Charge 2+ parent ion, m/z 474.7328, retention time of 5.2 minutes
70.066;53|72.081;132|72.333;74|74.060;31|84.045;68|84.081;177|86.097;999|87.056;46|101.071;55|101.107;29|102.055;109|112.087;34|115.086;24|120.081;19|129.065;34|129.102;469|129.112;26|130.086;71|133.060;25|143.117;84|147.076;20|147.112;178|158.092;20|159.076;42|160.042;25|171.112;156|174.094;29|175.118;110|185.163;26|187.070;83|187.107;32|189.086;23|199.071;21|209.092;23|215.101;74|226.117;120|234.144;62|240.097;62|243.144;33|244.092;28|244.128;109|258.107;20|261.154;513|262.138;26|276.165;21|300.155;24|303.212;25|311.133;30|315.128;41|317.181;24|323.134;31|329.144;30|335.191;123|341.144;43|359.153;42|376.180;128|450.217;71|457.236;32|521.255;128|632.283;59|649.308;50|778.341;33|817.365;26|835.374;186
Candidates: {"LGEQADTSK": 0.99}
Modifications: none; Precursor error: -5.2 ppm; Intensity explained: 63%; Protein match: Putative Fe(2+)-trafficking protein YggX (NITMOv2_1765, A0A0K2GB59); Residues whose order the peaks leave open: none
Fragment assignments:
70.066;53 ?|72.081;132 ?|72.333;74 ?|74.060;31 Imm-T|84.045;68 Imm-E-H2O|84.081;177 Imm-K-NH3|86.097;999 Imm-L/I|87.056;46 ?|101.071;55 Imm-Q|101.107;29 Imm-K|102.055;109 Imm-E|112.087;34 ?|115.086;24 ?|120.081;19 ?|129.065;34 ?|129.102;469 y1-H2O|129.112;26 ?|130.086;71 y1-NH3|133.060;25 ?|143.117;84 a2|147.076;20 ?|147.112;178 y1|158.092;20 ?|159.076;42 int(GE-CO)|160.042;25 ?|171.112;156 b2|174.094;29 ?|175.118;110 ?|185.163;26 ?|187.070;83 int(GE)|187.107;32 ?|189.086;23 int(TS)|199.071;21 ?|209.092;23 ?|215.101;74 ?|226.117;120 ?|234.144;62 y2|240.097;62 int(EQ-H2O)|243.144;33 ?|244.092;28 ?|244.128;109 ?|258.107;20 int(EQ)|261.154;513 ?|262.138;26 ?|276.165;21 ?|300.155;24 b3|303.212;25 ?|311.133;30 int(EQA-H2O)|315.128;41 int(GEQ)|317.181;24 y3-H2O|323.134;31 ?|329.144;30 int(EQA)|335.191;123 y3|341.144;43 ?|359.153;42 ?|376.180;128 ?|450.217;71 y4|457.236;32 ?|521.255;128 y5|632.283;59 y6-NH3|649.308;50 y6|778.341;33 ?|817.365;26 y8-H2O|835.374;186 y8

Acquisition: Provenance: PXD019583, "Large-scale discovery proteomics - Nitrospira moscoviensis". Sample source (organism): Nitrospira moscoviensis. The protease used was trypsin. Acquired on Q Exactive.